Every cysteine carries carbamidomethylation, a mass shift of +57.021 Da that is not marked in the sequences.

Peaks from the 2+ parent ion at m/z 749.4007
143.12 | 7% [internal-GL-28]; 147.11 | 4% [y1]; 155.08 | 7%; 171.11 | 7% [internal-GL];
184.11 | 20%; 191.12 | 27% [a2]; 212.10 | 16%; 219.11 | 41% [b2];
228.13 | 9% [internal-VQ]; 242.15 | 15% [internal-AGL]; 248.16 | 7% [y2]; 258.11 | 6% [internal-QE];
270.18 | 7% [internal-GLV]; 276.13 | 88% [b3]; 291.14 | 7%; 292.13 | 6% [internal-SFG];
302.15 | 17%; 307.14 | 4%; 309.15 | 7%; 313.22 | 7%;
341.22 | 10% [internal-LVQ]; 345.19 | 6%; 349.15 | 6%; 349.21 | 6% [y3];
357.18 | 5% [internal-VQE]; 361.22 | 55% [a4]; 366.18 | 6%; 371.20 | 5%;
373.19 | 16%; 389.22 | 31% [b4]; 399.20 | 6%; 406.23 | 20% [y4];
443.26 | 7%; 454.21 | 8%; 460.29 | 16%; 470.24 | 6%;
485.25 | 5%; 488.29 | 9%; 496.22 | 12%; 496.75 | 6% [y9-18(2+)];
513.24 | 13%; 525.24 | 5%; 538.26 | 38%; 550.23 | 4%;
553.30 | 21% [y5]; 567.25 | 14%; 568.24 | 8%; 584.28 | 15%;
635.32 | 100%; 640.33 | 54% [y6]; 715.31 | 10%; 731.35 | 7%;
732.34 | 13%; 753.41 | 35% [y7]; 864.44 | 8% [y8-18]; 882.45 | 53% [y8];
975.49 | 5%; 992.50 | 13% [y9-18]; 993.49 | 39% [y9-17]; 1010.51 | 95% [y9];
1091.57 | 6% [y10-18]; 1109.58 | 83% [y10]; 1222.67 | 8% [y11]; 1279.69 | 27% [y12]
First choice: FAGLVQEISFGTTK (confidence 99%)
PTMs: none
Formula: C69H108N16O21
Mass error: -0.4 ppm
Explained intensity: 65%
Source protein: T-complex protein 1 subunit epsilon (CCT5, P48643)

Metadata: The sample comes from Homo sapiens. Conditions of this sample: strain: NB4; material: cells; medium: RPMI-1640; method: label-free nanoLC-MS/MS, Q Exactive, Top10 HCD. The experiment used HCD for fragmentation.